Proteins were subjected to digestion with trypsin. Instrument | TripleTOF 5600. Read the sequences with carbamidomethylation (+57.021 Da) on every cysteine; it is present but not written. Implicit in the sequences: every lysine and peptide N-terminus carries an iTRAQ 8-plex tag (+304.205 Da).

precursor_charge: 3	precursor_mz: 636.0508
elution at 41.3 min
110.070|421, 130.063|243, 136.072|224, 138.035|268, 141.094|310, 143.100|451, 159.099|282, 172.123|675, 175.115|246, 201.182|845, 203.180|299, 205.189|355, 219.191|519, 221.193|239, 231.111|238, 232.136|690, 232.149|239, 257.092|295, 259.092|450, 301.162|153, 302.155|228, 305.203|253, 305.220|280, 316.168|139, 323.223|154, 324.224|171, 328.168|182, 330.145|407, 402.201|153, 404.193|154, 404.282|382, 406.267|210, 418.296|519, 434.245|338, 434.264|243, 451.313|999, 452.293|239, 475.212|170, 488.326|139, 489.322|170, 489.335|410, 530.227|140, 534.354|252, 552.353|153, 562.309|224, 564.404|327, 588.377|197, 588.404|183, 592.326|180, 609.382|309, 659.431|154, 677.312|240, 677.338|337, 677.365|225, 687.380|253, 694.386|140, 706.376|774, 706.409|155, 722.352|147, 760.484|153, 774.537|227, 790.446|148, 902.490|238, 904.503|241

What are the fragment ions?
y1 (451.313), y2 (564.404), y4 (774.537), y7^2 (552.353), b1 (406.267), b2 (592.326), b3 (706.376), b5 (902.490)

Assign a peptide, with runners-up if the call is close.
TWNPVMVPLLK
Match probability: 99%
Other possibilities: none

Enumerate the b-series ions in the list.
b1, b2, b3 and b5.